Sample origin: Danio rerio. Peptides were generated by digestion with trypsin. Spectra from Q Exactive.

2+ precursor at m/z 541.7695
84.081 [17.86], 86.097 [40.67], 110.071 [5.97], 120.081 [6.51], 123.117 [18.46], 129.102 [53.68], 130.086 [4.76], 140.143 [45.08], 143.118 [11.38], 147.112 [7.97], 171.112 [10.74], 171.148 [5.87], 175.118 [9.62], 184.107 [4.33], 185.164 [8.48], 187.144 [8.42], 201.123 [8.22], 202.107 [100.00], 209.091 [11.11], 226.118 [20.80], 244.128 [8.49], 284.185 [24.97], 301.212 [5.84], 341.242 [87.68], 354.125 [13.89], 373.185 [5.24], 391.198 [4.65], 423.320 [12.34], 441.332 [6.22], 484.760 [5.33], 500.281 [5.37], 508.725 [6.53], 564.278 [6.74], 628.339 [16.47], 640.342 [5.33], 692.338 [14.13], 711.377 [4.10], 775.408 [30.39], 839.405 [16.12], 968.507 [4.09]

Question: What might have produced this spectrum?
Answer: DKFQEM(ox)IR (confident)

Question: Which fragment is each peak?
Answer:
86.097  imm. L/I
775.408  y(6)-CH4SO
226.118  b(2)-H2O
84.081  imm. K-NH3
628.339  y(5)-CH4SO
839.405  y(6)
692.338  y(5)
175.118  y(1)
244.128  b(2)
564.278  y(4)
120.081  imm. F
500.281  y(4)-CH4SO
373.185  b(3)-H2O
391.198  b(3)

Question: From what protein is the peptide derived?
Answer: T-complex protein 1 subunit epsilon (cct5, Q6NVI6), residues 283 to 290.

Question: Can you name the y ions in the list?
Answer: y1, y4, y5 and y6.

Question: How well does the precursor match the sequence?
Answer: theoretical_mz=541.7686; error=+1.7 ppm.

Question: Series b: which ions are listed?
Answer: b2 and b3.